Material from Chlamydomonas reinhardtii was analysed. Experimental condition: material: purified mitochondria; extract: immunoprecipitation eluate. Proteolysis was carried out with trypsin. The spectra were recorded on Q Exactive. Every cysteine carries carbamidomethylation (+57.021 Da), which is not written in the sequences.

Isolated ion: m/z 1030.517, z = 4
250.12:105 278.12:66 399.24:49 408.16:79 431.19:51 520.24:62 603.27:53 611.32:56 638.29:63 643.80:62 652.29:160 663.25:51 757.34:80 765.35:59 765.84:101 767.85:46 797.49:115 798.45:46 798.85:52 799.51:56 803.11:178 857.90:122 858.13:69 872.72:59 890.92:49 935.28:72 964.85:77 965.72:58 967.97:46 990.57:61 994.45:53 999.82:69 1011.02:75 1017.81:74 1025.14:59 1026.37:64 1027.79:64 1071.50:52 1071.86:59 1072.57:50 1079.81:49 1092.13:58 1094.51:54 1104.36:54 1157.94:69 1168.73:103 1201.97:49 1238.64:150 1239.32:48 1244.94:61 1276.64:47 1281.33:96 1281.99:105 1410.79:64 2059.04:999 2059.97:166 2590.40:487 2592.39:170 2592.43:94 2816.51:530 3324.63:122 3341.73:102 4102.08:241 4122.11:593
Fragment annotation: 797.49 = y7, 399.24 = y7^2, 990.57 = y17^2, 2590.40 = y23, 2816.51 = y25 +PE, 3341.73 = y30, 1281.33 = y34^3, 278.12 = b2 +NY, 520.24 = b4 +EL, 652.29 = b11^2, 765.35 = b13^2 +PE, 1244.94 = b33^3, 250.12 = a2, 765.84 = b13^2 M+1
Best candidate: NYELEEKDPNAPEPSPEAEEEVKPLVFQIPELAVLR (60%); else something else (40%)